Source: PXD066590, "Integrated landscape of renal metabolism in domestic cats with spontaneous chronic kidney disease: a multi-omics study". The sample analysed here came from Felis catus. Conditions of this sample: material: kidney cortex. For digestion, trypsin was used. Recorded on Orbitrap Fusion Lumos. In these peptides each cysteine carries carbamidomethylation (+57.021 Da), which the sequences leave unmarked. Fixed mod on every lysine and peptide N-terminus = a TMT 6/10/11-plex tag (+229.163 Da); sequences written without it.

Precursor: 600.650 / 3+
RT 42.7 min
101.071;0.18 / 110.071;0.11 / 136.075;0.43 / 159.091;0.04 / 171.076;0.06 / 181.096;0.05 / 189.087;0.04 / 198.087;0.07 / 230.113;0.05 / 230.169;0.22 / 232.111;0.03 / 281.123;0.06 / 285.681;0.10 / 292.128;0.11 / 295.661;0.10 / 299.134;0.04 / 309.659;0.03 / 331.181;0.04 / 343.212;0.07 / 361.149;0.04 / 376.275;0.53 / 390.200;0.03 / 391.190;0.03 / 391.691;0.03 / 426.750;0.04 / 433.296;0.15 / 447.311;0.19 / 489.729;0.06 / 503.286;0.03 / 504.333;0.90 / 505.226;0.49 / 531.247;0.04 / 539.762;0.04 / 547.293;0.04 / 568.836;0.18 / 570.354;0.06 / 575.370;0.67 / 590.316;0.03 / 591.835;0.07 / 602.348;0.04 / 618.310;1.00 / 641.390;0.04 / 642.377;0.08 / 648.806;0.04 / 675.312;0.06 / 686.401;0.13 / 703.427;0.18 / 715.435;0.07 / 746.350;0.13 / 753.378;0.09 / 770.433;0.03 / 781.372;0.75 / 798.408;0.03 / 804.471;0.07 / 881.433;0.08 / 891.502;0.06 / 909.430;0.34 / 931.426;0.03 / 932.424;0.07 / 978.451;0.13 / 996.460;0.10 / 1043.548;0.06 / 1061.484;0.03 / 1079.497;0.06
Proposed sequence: CDIYQSTQAGAK (very high)
Formula: C71[13C]8H128N18[15N]2O25S | Matched intensity: 75% | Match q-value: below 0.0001 | Protein: Angiotensin-converting enzyme (ACE, A0ABI7Z7Y4) | Protein's organism: Felis catus | Precursor neutral mass: 1798.928 Da | Residues whose order the peaks leave open: none
Identified fragments:
imm Q	101.07
imm Y	136.08
internal-ST-18	171.08
internal-ST	189.09
internal-TQ	230.11
tag ion	230.17
internal-YQ	292.13
y1	376.28
b1	390.20
y2	447.31
y3	504.33
b2	505.23
y4	575.37
a3	590.32
b3	618.31
y5-17	686.40
y5	703.43
a4	753.38
b4	781.37
y6	804.47
a5	881.43
y7	891.50
b5	909.43
b6-18	978.45
b6	996.46
b7-18	1079.50